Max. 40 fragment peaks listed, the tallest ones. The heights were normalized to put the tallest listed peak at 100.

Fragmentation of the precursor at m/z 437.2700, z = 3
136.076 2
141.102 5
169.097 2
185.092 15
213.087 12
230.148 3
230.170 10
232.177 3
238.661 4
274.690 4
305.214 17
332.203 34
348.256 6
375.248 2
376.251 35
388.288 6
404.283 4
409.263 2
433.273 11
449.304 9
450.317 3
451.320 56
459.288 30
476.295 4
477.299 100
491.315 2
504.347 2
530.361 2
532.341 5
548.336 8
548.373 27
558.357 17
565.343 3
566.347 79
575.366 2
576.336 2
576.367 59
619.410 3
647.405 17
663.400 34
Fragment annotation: 451.320 [y(1) +K[+304.2071]], 566.347 [y(2) +D], 663.400 [y(3) +P], 332.203 [y(3)²⁺], 376.251 [b(1) +[+304.2071]-A], 477.299 [b(2) +T], 576.367 [b(3) +V], 647.405 [b(4) +A], 548.336 [y(2)-H2O], 459.288 [b(2)-H2O], 558.357 [b(3)-H2O], 348.256 [a(1)], 449.304 [a(2)], 548.373 [a(3)], 619.410 [a(4)], 141.102 [int(AP-CO)], 169.097 [int(AP)], 185.092 [int(PD-CO)], 213.087 [int(PD)], 305.214 [intact tag]
Peptide: [+304.2071]-ATVAPDK[+304.2071], probability 0.98
Calculated monoisotopic mass: 1308.7898 Da | Precursor error: -1.3 ppm | Explained intensity: 88% | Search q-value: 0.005 | Protein: Bifunctional glutamate/proline--tRNA ligase (Eprs1, Q8CGC7) | Location: 174-180 | Organism: Mus musculus | Residues the ladder does not order: none

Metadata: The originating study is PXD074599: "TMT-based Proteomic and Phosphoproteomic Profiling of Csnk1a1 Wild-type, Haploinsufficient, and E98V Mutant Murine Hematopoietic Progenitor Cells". Sample origin: Mus musculus. Digestion was done with trypsin. Acquired on Orbitrap Exploris 480 with HCD.